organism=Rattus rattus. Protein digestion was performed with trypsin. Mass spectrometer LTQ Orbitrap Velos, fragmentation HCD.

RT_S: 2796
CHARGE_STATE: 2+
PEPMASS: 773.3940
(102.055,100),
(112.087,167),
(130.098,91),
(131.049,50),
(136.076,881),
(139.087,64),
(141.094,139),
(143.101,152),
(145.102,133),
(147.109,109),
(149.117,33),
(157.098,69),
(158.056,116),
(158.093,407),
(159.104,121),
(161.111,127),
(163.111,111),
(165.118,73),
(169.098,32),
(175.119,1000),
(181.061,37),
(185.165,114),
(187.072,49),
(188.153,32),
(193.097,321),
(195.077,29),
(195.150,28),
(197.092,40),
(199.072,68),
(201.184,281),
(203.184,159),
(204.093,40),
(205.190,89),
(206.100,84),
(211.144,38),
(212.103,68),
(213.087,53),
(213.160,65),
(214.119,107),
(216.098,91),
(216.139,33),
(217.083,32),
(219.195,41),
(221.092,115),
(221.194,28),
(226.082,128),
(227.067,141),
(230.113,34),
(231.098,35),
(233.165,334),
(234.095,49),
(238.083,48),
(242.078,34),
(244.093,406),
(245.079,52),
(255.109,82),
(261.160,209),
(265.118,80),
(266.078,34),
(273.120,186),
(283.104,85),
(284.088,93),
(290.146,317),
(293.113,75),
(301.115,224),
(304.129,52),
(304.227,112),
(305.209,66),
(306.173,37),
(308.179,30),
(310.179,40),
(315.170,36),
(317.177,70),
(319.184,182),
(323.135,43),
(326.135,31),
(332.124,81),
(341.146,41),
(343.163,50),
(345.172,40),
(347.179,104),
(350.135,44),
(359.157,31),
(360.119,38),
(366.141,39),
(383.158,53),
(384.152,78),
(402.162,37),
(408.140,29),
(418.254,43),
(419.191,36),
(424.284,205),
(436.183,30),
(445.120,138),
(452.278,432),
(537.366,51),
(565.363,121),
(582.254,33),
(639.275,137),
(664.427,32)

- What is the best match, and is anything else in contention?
  (itraq8)-FLVNEGYEDR
Est. probability: 99%
Close rivals: nothing close

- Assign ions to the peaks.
  175.119 is y1+; 290.146 is y2+; 419.191 is y3+; 582.254 is y4+; 639.275 is y5+; 452.278 is b1+; 565.363 is b2+; 664.427 is b3+; 158.093 is y1-NH3+; 273.120 is y2-NH3+; 402.162 is y3-NH3+; 424.284 is a1+; 537.366 is a2+; 283.104 is internal-NEG-H2O; 301.115 is internal-NEG; 332.124 is internal-EGY-H2O; 343.163 is internal-VNE; 350.135 is internal-EGY; 408.140 is internal-YED; 102.055 is E immonium; 112.087 is R-NH3 immonium; 136.076 is Y immonium; 305.209 is intact tag